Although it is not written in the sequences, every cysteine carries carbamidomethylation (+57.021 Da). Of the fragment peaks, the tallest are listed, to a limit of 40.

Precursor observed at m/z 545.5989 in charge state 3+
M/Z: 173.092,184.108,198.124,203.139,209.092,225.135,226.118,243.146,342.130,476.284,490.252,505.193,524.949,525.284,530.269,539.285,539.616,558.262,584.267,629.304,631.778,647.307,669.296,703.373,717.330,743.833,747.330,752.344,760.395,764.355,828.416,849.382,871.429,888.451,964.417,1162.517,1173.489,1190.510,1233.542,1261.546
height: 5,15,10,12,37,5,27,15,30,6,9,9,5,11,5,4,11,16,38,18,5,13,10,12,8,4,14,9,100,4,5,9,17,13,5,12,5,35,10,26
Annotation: 203.14 -> y2 +AI | 490.25 -> y5 +TGE | 703.37 -> y7 +GR | 760.40 -> y8 +G | 888.45 -> y9 +Q | 243.15 -> b2 +NK | 584.27 -> b5 +PED | 747.33 -> b6 +Y | 752.34 -> b14²⁺ | 871.43 -> y9-NH3 | 225.14 -> b2-H2O | 226.12 -> b2-NH3 | 743.83 -> b14-NH3²⁺ | 342.13 -> PED internal | 505.19 -> PEDY internal
Hits: {"NKPEDYQGGRTGEAI": "very strong"}
Molecular formula: C68H107N21O26
Calculated mass: 1633.7696 Da
Explained intensity: 52%
Bonds covered: 8 of 14
Protein's organism: Mus musculus

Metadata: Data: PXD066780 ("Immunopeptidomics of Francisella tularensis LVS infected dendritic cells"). MHC-II (I-Ab) complexes were immunoprecipitated with Y-3P antibody, acid-eluted and cleaned by SCX and C18 solid-phase extraction. Bacterial pellets were lysed in SDC and digested with Lys-C/trypsin. Nano-LC C18 reversed phase with positive-mode HCD DDA on a Q Exactive. Digestion protocol: none (no protease). Analysis was carried out on Q Exactive.